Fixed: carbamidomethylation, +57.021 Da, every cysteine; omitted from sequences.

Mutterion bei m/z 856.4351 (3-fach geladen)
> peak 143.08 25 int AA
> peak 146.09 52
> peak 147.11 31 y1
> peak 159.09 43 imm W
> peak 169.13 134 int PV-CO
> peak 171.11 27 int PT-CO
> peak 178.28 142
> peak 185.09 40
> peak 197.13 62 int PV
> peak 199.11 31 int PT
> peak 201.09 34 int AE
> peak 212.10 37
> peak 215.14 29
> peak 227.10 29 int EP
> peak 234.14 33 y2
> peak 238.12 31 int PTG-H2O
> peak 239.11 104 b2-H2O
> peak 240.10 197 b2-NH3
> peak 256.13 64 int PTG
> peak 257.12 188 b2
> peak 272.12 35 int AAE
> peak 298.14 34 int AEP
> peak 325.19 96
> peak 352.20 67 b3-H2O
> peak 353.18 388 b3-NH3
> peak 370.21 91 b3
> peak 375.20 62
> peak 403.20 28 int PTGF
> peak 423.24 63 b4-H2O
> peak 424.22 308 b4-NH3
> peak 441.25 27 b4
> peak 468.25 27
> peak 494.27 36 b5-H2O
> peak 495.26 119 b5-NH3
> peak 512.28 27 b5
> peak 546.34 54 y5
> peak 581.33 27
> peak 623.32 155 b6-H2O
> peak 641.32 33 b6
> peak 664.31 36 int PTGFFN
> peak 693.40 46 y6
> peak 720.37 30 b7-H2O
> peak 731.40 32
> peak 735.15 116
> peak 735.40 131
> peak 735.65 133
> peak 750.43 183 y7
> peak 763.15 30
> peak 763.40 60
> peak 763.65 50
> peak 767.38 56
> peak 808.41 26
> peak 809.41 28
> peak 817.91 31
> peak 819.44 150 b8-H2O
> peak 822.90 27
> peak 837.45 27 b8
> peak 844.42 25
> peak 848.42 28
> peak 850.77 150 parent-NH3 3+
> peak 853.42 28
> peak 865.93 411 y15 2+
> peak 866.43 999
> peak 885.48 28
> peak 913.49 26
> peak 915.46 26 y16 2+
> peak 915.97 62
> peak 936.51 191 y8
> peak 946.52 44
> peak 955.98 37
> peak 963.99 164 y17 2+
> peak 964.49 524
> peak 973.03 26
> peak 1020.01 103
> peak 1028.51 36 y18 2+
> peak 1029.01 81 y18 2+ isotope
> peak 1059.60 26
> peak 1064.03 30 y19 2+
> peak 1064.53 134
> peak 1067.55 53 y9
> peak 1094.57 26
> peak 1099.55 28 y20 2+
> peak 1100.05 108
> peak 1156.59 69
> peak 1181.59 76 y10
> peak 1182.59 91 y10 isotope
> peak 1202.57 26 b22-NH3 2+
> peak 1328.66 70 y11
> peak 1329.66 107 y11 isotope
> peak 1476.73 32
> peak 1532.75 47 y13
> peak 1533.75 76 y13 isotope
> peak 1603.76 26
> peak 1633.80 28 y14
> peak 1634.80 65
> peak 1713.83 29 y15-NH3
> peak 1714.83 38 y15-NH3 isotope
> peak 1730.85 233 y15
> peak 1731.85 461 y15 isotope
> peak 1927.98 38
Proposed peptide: QQLAAEPVPTGFFNMWGFGRVSK, probability 0.99
Explained intensity: 60%
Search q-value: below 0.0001
Protein match: WD repeat-containing protein 41 (WDR41, Q9HAD4)
Location: 355-377
Neutral mass: 2566.283 Da

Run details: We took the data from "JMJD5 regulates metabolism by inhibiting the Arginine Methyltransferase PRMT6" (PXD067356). Species listed for the study: Homo sapiens and Mus musculus. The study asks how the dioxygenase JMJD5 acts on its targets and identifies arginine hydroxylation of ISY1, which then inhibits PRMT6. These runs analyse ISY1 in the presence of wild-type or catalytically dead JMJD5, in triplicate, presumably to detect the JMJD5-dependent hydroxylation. Sample details: genotype: JMJD5 wild type. The sample was digested using trypsin. Measured on Orbitrap Fusion Lumos (HCD).